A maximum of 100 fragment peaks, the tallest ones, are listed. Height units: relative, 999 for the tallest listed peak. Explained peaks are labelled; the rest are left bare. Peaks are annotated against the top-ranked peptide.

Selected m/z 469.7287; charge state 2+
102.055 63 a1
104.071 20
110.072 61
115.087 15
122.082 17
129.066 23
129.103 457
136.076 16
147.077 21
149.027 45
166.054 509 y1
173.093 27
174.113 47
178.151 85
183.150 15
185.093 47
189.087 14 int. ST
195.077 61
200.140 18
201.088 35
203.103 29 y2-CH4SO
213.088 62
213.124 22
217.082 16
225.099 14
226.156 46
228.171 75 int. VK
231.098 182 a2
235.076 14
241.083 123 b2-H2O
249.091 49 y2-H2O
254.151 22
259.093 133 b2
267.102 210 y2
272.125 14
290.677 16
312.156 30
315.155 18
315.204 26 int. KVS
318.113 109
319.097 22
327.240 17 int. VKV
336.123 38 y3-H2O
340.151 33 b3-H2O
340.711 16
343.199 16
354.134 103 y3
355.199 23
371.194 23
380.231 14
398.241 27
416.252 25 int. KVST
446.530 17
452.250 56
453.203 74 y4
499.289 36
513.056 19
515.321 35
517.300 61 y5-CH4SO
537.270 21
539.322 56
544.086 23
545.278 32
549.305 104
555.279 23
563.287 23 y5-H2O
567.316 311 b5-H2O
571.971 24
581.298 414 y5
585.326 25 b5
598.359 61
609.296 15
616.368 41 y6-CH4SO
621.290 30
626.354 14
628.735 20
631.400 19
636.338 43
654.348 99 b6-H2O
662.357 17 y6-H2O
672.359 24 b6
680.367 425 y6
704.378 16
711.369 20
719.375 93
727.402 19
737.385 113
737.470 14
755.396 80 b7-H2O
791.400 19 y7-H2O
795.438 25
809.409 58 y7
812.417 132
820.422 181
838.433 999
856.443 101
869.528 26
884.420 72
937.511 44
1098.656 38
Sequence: EEVKVSTM[Oxidation]
Certainty: confident
Formula: C38H67N9O16S
Bond coverage: 7 of 7
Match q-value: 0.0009

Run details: The biological material was derived from Homo sapiens. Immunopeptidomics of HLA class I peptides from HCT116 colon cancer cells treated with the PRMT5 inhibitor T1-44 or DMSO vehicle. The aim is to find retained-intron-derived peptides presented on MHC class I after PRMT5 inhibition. HLA class I complexes immunoprecipitated with W6/32 antibody, eluted with acetic acid, peptides separated on ProSwift RP-1S into two pooled fractions (even/odd), label-free, Orbitrap Fusion Lumos. Experimental condition: strain: HCT116; material: colon cancer cells. Sample preparation did not include digestion with a protease. Source instrument: Orbitrap Fusion Lumos.